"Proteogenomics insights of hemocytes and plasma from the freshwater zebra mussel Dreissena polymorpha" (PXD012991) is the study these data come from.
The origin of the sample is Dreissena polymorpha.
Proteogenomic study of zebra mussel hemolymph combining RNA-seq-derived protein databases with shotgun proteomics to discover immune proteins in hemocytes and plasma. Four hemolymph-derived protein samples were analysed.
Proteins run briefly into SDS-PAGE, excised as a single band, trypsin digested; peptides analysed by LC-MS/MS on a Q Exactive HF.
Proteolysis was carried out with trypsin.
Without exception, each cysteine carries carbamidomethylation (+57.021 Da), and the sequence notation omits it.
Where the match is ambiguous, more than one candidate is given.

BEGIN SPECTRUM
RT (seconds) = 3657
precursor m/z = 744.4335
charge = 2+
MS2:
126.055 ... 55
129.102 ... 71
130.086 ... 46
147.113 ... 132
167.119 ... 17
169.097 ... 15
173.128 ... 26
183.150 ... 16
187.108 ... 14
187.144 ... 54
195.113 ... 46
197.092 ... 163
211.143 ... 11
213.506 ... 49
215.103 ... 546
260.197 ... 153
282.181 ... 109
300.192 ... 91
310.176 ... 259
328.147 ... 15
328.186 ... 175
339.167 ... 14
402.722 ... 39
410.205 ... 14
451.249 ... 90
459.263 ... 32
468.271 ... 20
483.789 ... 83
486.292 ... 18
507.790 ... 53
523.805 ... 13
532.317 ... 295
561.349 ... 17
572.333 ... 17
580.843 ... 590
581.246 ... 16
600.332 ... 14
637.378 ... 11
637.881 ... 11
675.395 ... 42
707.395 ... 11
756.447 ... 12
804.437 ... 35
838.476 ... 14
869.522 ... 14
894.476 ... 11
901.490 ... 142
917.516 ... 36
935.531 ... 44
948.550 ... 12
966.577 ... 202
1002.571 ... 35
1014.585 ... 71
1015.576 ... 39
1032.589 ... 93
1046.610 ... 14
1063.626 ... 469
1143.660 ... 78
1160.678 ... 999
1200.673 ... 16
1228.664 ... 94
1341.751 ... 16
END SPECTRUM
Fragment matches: {"129.10": "y1-H2O", "130.09": "y1-NH3", "147.11": "y1", "167.12": "internal-PP-CO", "183.15": "internal-LP-CO", "187.11": "a2", "195.11": "internal-PP", "197.09": "b2-H2O", "211.14": "internal-LP", "215.10": "b2", "260.20": "y2", "300.19": "a3", "310.18": "b3-H2O", "328.19": "b3", "483.79": "y8²⁺", "486.29": "y4", "523.81": "y9-NH3²⁺", "532.32": "y9²⁺", "561.35": "internal-PPPIR", "572.33": "y10-NH3²⁺", "580.84": "y10²⁺", "600.33": "y5", "675.40": "internal-PPPIRN", "869.52": "y7", "966.58": "y8", "1002.57": "b9", "1063.63": "y9", "1143.66": "y10-NH3", "1160.68": "y10", "1200.67": "a11", "1228.66": "b11", "1341.75": "b12"}
Putative peptide: [Acetyl]-ATLPPPIRNPEIK
Probability correct: 0.99
Mods: acetylation on the N-terminus; Chemical formula: C68H114N18O19; Monoisotopic mass: 1486.8508 Da; Mass error: +1.1 ppm; Explained intensity: 80%; Bonds covered: 9 of 12; Species: Dreissena polymorpha; Measured neutral mass: 1486.852 Da; Residues whose order the peaks leave open: A1-T2, I7-R8, P10-E11